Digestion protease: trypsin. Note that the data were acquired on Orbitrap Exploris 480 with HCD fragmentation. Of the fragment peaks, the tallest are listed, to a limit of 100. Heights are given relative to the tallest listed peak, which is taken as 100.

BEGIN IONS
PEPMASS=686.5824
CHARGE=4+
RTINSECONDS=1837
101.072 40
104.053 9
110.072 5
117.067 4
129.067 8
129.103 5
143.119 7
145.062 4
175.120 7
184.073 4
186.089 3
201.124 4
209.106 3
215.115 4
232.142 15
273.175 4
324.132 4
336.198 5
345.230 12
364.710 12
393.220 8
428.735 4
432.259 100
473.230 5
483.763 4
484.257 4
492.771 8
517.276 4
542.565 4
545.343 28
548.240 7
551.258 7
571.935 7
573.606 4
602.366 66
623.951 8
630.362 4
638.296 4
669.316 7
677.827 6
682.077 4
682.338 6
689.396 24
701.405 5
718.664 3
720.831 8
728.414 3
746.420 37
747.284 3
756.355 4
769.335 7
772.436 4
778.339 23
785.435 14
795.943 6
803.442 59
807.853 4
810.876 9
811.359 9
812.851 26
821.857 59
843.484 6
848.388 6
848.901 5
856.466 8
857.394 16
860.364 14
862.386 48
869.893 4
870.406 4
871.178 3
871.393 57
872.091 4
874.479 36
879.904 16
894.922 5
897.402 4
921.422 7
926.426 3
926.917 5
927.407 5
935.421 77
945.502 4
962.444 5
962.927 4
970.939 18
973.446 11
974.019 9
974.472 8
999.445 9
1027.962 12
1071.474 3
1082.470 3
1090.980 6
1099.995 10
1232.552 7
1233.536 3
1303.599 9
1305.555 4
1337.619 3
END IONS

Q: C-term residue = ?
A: Residue: arginine (R).

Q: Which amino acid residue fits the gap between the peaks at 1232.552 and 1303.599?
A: Observed 71.047, residue mass 71.037, matched to alanine (A).

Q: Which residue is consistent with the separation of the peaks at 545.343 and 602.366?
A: The observed gap, 57.023, agrees with the residue mass of glycine (G), 57.021.

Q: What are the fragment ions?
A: 175.120 (y1+); 232.142 (y2+); 345.230 (y3+); 432.259 (y4+); 545.343 (y5+); 273.175 (y5++); 602.366 (y6+); 689.396 (y7+); 746.420 (y8+); 803.442 (y9+); 874.479 (y10+); 747.284 (b6+); 860.364 (b7+); 973.446 (b8+); 551.258 (b9++); 1232.552 (b10+); 1303.599 (b11+); 720.831 (b12++); 778.339 (b13++); 821.857 (b14++); 548.240 (b14+++); 871.393 (b15++); 935.421 (b16++); 623.951 (b16+++); 970.939 (b17++); 999.445 (b18++); 1027.962 (b19++); 1071.474 (b20++); 1099.995 (b21++); 215.115 (y2-NH3+); 336.198 (y7-H2O++); 728.414 (y8-H2O+); 364.710 (y8-H2O++); 785.435 (y9-H2O+); 393.220 (y9-H2O++); 856.466 (y10-H2O+); 428.735 (y10-H2O++); 492.771 (y11-H2O++); 769.335 (b13-H2O++); 812.851 (b14-H2O++); 862.386 (b15-H2O++); 926.426 (b16-H2O++); 926.917 (b16-NH3++); 1090.980 (b21-H2O++); 682.077 (precursor-H2O++++); 117.067 (internal GS-CO); 129.067 (internal AG); 145.062 (internal GS); 186.089 (internal AGG); 201.124 (internal LS); 209.106 (internal AH); 324.132 (internal AHD); 101.072 (imm. Q); 104.053 (imm. M); 110.072 (imm. H)

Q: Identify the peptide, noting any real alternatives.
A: MDNDRDLLQMAHDSVQAGGSGLSIGR - 99%

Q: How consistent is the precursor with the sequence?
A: Using the theoretical m/z of 686.5776, one obtains an error of +7.0 ppm.

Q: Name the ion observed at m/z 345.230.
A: The peak at m/z 345.230 comes from y3+, that is, the last 3 residues (IGR), charge 1+.

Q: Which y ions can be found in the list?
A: y1, y2, y3, y4, y5, y6, y7, y8, y9 and y10.

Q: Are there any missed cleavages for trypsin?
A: Missed after R5; count 1.